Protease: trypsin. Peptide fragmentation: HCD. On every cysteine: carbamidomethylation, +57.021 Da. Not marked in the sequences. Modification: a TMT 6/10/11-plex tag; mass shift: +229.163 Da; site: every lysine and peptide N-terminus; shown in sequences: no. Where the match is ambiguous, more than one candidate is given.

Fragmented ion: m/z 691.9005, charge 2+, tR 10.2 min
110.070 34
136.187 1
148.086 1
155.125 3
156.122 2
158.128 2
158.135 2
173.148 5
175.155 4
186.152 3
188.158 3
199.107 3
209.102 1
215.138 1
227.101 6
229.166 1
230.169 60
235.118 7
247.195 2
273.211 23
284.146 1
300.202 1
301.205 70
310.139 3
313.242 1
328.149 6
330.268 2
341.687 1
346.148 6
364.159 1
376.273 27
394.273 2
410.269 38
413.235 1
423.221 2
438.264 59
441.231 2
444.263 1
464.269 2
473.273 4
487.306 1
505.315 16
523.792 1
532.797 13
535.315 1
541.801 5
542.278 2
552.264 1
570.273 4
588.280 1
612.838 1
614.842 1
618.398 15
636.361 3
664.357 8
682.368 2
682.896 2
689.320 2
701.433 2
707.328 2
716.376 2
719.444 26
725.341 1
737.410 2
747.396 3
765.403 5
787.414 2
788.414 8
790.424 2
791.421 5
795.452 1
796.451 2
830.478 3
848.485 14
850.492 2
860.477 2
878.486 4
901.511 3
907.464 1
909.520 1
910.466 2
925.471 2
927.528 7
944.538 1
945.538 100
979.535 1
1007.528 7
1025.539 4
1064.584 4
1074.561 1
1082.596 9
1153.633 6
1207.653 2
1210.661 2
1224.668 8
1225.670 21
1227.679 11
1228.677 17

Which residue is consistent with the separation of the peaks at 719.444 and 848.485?
For a gap of 129.041, the match is glutamate (E), with residue mass 129.043.

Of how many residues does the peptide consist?
8 residues.

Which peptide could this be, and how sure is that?
#1 AHPETLEK | very high

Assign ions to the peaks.
Imm-H (110.07), internal-PE-CO (199.11), internal-TL (215.14), internal-PE (227.10), cleaved tag (230.17), internal-HP (235.12), a1 (273.21), b1 (301.21), internal-PET-H2O (310.14), internal-PET (328.15), internal-HPE-H2O (346.15), internal-HPE (364.16), y1 (376.27), a2 (410.27), b2 (438.26), internal-PETL (441.23), y6-H2O++ (464.27), y6++ (473.27), y2-H2O (487.31), y2 (505.32), y7-H2O++ (532.80), b3 (535.32), y7++ (541.80), internal-PETLE (570.27), y3 (618.40), a4 (636.36), b4 (664.36), p-H2O++ (682.90), y4-H2O (701.43), y4 (719.44), a5 (737.41), b5-H2O (747.40), b5 (765.40), y5-H2O (830.48), y5 (848.49), a6 (850.49), b6-H2O (860.48), b6 (878.49), y6-H2O (927.53), y6 (945.54), a7 (979.54), b7 (1007.53), y7-H2O (1064.58), y7 (1082.60)

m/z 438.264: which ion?
Identity of m/z 438.264: b2 - the first 2 residues (AH), charge 1+.

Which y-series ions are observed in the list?
y1, y2, y3, y4, y5, y6 and y7.

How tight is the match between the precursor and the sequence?
The mass error is -7.7 ppm, as the calculated m/z is 691.9058.